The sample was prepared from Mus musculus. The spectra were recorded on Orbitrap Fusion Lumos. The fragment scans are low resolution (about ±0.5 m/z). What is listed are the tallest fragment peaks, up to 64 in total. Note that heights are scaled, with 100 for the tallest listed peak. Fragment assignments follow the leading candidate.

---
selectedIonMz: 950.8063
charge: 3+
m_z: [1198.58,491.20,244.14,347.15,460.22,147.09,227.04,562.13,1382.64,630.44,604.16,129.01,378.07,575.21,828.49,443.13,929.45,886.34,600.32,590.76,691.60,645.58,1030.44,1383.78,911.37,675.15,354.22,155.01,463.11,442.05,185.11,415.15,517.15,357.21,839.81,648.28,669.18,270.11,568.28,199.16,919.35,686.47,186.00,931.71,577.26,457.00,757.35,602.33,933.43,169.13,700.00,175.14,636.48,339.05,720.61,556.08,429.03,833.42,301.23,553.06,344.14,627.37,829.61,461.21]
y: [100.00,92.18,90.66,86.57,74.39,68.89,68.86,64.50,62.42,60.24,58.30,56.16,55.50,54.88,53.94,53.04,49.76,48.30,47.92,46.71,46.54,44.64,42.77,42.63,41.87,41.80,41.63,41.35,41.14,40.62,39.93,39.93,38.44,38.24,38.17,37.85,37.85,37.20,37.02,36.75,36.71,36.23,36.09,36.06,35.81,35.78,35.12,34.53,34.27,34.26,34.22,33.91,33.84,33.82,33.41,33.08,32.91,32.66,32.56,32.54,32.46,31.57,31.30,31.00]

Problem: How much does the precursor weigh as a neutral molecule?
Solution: It is 2849.397 Da, since (m/z − 1.00728) × 3 gives that value.

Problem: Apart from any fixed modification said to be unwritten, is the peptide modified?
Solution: Yes. What should be reported: oxidation on M4.

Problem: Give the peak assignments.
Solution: y(1) +K (147.09) | y(2) +P (244.14) | y(7) (757.35) | y(8) +A (828.49) | y(9) +T (929.45) | y(10) +T (1030.44) | y(12) +PA (1198.58) | y(14) +PS (1382.64) | y(17)++ +GPE (833.42) | y(19)++ +TA (919.35) | y(3)-H2O (354.22) | a(2) (199.16) | y(6) or b(7) (686.47) | y(8) isotope (829.61) | y(14) isotope (1383.78)

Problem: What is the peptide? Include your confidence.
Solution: LLSM[+15.9949]PGAQGAATAGPEPSPATTAAQEGQPK
Match probability: 99%

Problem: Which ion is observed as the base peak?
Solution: m/z 1198.58 is due to y(12), that is, the last 12 residues (PATTAAQEGQPK), charge 1+.